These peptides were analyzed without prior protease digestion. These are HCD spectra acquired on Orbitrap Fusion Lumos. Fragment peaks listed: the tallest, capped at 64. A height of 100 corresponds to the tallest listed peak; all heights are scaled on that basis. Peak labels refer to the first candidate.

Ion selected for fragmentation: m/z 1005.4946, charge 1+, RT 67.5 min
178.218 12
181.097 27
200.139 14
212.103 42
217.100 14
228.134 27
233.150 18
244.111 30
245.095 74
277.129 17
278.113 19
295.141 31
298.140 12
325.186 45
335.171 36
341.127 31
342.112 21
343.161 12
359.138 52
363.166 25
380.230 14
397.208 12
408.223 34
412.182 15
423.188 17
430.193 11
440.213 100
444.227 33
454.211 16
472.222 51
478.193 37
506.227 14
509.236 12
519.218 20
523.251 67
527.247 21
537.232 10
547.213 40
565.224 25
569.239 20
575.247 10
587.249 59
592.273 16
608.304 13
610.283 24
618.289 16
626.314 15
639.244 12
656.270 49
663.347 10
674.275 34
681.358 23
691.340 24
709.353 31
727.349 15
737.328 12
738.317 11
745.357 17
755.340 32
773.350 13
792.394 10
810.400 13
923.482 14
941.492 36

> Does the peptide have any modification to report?
Yes, oxidation on M1.

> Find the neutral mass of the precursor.
Using (m/z − 1.00728) × 1, the mass is 1004.487 Da.

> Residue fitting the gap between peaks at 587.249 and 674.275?
Gap: 87.026 | Match: serine (S) | Residue mass: 87.032

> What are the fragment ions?
b2-CH4SO 181.10; a2 217.10; y2 233.15; b2 245.10; b3-CH4SO 295.14; int(PNL) 325.19; int(NLD) 343.16; b3 359.14; b4-CH4SO 408.22; int(NLDS) 430.19; int(PNLD) 440.21; a4 444.23; b4-H2O 454.21; b4 472.22; b5-CH4SO 523.25; int(PNLDS) 527.25; b5-H2O 569.24; b5 587.25; b6-CH4SO 610.28; int(PNLDSV) 626.31; b6-H2O 656.27; b6 674.28; b7-CH4SO 709.35; a7 745.36; b7-H2O 755.34; b7 773.35; b8-CH4SO 810.40; parent-CH4SO 941.49

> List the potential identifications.
M[+15.9949]PNLDSVTL
Conf.: firm

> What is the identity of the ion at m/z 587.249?
m/z 587.249 is assigned as b5, that is, the first 5 residues (MPNLD), charge 1+.